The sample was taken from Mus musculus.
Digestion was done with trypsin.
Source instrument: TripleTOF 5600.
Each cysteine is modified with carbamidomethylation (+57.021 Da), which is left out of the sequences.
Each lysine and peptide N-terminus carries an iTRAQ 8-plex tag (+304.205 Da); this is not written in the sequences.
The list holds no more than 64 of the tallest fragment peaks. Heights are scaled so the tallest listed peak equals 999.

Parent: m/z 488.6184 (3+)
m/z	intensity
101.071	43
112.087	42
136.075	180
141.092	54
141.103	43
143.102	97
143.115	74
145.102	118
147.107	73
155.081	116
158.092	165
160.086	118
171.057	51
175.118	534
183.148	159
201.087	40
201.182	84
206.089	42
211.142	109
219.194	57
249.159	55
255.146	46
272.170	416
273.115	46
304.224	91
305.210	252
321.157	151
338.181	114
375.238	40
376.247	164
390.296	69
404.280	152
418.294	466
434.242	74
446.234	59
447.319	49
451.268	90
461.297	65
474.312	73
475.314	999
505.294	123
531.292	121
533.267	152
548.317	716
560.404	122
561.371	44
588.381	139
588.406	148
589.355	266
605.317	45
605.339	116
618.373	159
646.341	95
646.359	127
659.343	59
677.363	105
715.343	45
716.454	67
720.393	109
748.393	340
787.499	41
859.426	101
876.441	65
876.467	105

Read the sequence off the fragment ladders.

The neutral mass calculated from the precursor m/z 488.6184 and charge 3+ is 1462.833 Da.

y ions, from the C-terminus, starting at water plus a proton (19.018):
y1 175.118: +156.100 = R
y2 338.181: +163.063 = Y
y3 451.268: +113.087 = L/I
y4 548.317: +97.049 = P
y5 677.363: +129.046 = E
y6 748.393: +71.030 = A
y7 876.467: +128.074 = Q
MH+ - last y ion: 587.37 = a stretch that the mass alone does not identify

b ions read from the N-terminal end; the starting point is a proton (1.007):
b1 418.294: +417.287 = L/I with the terminal +304.21
b2 475.314: +57.020 = G
b3 588.406: +113.092 = L/I
b4 716.454: +128.048 = Q
b5 787.499: +71.045 = A

The matched peptide reads LGIQAEPLYR and has a calculated mass of 1462.845 Da. The mass differences alone cannot distinguish L from I.

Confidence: confident, 99%
Peak labels:
immonium Q 101.071
immonium R-NH3 112.087
immonium Y 136.075
y1-NH3 158.092
y1 175.118
internal PL-CO 183.148
internal AE 201.087
internal PL 211.142
cleaved tag 305.210
y2-NH3 321.157
y2 338.181
a1 390.296
b1 418.294
y3-NH3 434.242
a2 447.319
y3 451.268
b2 475.314
y4-NH3 531.292
y4 548.317
a3 560.404
b3 588.406
y5-H2O 659.343
y5 677.363
b4 716.454
y6 748.393
b5 787.499
y7-NH3 859.426
y7 876.467